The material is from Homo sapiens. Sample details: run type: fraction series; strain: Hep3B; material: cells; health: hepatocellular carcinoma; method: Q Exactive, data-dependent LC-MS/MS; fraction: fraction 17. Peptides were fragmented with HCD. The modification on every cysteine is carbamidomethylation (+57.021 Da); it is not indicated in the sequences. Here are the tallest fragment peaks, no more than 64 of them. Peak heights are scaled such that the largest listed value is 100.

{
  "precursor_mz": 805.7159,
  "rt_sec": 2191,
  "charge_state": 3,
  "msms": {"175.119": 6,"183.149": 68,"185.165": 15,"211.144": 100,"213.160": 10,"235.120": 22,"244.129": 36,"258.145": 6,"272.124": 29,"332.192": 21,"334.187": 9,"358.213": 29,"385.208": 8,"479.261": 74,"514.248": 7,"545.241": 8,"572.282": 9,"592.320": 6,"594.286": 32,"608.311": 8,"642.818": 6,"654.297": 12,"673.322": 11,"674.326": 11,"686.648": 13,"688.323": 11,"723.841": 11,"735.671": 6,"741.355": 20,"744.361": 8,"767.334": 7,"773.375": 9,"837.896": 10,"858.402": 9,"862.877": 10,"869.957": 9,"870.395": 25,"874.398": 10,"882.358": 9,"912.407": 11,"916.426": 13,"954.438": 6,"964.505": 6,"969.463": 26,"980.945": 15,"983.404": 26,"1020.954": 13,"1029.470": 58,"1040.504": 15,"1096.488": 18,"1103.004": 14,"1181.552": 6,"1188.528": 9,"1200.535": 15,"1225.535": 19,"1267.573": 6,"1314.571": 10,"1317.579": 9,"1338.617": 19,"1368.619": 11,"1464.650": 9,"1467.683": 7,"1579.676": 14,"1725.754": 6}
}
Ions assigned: 332.192 (y3 +GQK) | 479.261 (y4 +F) | 594.286 (y5 +N(deam)) | 741.355 (y6 +F) | 870.395 (y7 +E) | 969.463 (y8 +V) | 1040.504 (y9 +A) | 1200.535 (y10 +C) | 1314.571 (y11 +N) | 862.877 (y14^2+ +LCH) | 912.407 (y15^2+ +V) | 980.945 (y16^2+ +H) | 1029.470 (y17^2+ +P) | 686.648 (y17^3+) | 1103.004 (y18^2+ +F) | 735.671 (y18^3+) | 211.144 (b2 +PL) | 358.213 (b3 +F) | 592.320 (b5 +PH) | 964.505 (b8 +VLC) | 608.311 (b10^2+ +HN) | 688.323 (b11^2+ +C) | 723.841 (b12^2+ +A) | 773.375 (b13^2+ +V) | 837.896 (b14^2+ +E) | 258.145 (y2-NH3) | 1020.954 (y17-NH3^2+) | 183.149 (a2) | 185.165 (internal VL-CO) | 213.160 (internal VL) | 235.120 (internal PH) | 334.187 (internal PHV) | 744.361 (internal PHVLCH)
Possible sequences:
- PLFPHVLCHNCAVEFN(deam)FGQK | 99%
PTMs: deamidation on N16
Elemental formula: C110H159N29O29S2
Calculated mass: 2414.1300 Da
Precursor mass error: -1.7 ppm
Cleavages seen: 15 of 19
Measured neutral mass: 2414.126 Da
Order taken from the database: P1-L2, L7-C8, G18-K20